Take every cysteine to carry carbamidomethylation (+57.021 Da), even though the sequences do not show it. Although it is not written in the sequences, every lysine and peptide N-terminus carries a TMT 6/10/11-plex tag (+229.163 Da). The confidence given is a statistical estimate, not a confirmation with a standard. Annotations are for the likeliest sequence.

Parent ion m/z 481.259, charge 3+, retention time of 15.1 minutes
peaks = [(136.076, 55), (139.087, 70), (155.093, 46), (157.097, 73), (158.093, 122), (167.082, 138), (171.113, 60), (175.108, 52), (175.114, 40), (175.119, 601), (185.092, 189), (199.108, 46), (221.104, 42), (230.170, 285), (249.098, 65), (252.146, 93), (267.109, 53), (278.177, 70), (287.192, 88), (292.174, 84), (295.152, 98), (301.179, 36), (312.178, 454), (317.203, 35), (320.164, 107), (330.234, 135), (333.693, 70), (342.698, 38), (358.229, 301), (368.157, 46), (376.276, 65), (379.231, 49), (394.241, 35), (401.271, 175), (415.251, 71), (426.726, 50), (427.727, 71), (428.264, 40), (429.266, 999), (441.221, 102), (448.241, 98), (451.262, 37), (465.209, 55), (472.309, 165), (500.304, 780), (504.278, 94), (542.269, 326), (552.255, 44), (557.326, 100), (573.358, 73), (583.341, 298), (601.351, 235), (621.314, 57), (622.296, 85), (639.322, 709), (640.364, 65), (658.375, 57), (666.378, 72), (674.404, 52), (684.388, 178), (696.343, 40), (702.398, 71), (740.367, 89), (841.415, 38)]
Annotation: 175.119 = y1 +R, 312.178 = y2 +H, 441.221 = y3 +E, 542.269 = y4 +T, 639.322 = y5 +P, 320.164 = y5 2+, 740.367 = y6 +T, 841.415 = y7 +T, 287.192 = b1 +G, 358.229 = b2 +A, 429.266 = b3 +A, 500.304 = b4 +A, 601.351 = b5 +T, 702.398 = b6 +T, 158.093 = y1-NH3, 295.152 = y2-NH3, 621.314 = y5-H2O, 622.296 = y5-NH3, 583.341 = b5-H2O, 684.388 = b6-H2O, 330.234 = a2, 401.271 = a3, 472.309 = a4, 573.358 = a5, 674.404 = a6, 171.113 = int(TP-CO), 199.108 = int(TP), 249.098 = int(EH-H2O), 267.109 = int(EH), 368.157 = int(TEH), 465.209 = int(PTEH), 230.170 = cleaved tag
Assignment: GAAATTTPTEHR
P(correct): 99%
Monoisotopic mass: 1440.7524 Da; Matched intensity: 77%; Backbone bonds with an ion: 11 of 11; Source protein: Serine/threonine-protein kinase WNK1 (Wnk1, P83741); Residues: 65-76; Taxon: Mus musculus; Neutral mass: 1440.755 Da; Order not shown by the fragments: none

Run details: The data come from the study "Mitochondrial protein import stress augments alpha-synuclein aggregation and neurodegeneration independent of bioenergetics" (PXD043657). The specimen is from Mus musculus. Sample conditions: material: spinal cord, Triton X-100 insoluble fraction; extract: 0.5% Triton X-100 insoluble fraction. Digestion: trypsin. Spectrometer: Orbitrap Fusion Lumos.